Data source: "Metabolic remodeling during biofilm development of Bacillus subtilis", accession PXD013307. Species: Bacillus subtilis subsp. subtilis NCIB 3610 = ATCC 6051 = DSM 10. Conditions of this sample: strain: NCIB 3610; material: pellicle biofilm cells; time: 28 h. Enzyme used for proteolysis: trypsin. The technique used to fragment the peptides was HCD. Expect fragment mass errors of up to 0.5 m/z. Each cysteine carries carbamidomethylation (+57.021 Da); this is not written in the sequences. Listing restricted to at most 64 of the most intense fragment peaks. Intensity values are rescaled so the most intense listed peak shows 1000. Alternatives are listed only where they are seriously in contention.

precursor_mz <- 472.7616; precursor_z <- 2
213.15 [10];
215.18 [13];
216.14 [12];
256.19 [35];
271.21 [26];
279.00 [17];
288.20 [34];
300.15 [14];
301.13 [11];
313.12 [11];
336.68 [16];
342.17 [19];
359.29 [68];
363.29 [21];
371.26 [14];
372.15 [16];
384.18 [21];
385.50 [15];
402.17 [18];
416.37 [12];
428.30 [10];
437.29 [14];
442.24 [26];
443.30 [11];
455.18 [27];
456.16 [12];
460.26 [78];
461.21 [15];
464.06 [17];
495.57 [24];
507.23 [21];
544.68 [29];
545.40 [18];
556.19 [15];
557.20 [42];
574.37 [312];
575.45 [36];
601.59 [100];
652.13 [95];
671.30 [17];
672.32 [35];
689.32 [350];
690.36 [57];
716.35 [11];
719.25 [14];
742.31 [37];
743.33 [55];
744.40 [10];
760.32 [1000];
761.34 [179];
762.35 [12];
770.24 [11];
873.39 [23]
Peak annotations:
  288.20 y2
  359.29 y3
  460.26 y4
  574.37 y5
  689.32 y6
  760.32 y7
  873.39 y8
  256.19 b3
  271.21 y2-NH3
  442.24 y4-H2O
  557.20 y5-NH3
  672.32 y6-NH3
  743.33 y7-NH3
  461.21 y4 iso1
  575.45 y5 iso1
  690.36 y6 iso1
  744.40 y7-NH3 iso1
  761.34 y7 iso1
Candidates, best first:
- ALADNTALR [firm, 99%]
PTMs: none
Error: -0.0 ppm
Cleavages seen: 7 of 8
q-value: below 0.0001
Measured neutral mass: 943.509 Da